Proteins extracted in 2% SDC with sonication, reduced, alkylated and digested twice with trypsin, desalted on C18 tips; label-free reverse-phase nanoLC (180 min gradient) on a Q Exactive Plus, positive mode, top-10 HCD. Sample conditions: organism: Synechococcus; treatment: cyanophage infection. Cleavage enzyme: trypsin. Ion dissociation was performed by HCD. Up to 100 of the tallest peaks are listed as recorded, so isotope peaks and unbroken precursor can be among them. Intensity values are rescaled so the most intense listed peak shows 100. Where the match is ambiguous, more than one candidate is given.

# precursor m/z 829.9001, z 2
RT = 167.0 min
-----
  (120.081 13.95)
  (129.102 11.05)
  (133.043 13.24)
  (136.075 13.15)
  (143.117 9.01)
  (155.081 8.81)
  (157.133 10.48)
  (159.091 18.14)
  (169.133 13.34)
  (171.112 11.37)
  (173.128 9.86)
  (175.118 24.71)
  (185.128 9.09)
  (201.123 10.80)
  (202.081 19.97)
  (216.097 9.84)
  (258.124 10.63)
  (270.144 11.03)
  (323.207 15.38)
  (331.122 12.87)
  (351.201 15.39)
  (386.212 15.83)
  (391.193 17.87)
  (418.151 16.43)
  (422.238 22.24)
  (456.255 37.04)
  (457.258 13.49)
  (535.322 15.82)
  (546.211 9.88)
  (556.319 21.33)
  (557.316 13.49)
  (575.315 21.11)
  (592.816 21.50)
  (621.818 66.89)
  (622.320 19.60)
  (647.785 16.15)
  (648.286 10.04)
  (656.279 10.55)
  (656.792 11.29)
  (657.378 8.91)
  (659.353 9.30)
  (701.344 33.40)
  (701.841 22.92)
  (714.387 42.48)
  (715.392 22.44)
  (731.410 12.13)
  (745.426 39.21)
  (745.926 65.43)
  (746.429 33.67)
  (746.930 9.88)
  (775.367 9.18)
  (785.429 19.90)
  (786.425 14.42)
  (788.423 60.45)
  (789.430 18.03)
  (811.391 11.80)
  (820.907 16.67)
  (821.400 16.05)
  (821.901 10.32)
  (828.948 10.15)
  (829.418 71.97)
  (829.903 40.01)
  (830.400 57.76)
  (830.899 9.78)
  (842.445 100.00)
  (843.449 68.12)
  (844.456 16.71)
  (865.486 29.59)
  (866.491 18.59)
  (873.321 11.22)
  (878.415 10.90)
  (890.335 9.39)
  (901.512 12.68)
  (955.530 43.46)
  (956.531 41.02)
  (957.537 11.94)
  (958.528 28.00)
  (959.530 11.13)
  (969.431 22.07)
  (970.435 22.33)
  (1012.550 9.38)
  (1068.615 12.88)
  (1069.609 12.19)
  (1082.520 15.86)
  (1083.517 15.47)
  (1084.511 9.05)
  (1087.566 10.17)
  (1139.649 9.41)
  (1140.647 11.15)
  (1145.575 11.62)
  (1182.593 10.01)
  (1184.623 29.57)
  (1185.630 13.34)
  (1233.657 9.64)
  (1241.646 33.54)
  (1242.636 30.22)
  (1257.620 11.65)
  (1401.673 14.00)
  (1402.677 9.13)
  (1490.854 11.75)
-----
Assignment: WAC[+57.0215]GPEGLGGVALSER [99%]
PTMs: carbamidomethylation on C3
Elemental formula: C71H111N21O23S
Calculated monoisotopic mass: 1657.7882 Da
Mass error: -1.6 ppm
Bonds covered: 11 of 15
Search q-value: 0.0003
Observed mass: 1657.786 Da
Interpreted peaks: 133.043 -> C(cam) immonium; 159.091 -> W immonium; 175.118 -> y1; 258.124 -> b2; 391.193 -> y3; 418.151 -> b3; 575.315 -> y5; 592.816 -> y12^2; 701.344 -> y14^2; 701.841 -> y14^2+i; 731.410 -> y7; 788.423 -> y8; 789.430 -> y8+i; 829.903 -> prec^2; 830.400 -> prec^2+i; 830.899 -> prec^2+2i; 901.512 -> y9; 958.528 -> y10; 959.530 -> y10+i; 1087.566 -> y11; 1184.623 -> y12; 1185.630 -> y12+i; 1241.646 -> y13; 1401.673 -> y14; 1402.677 -> y14+i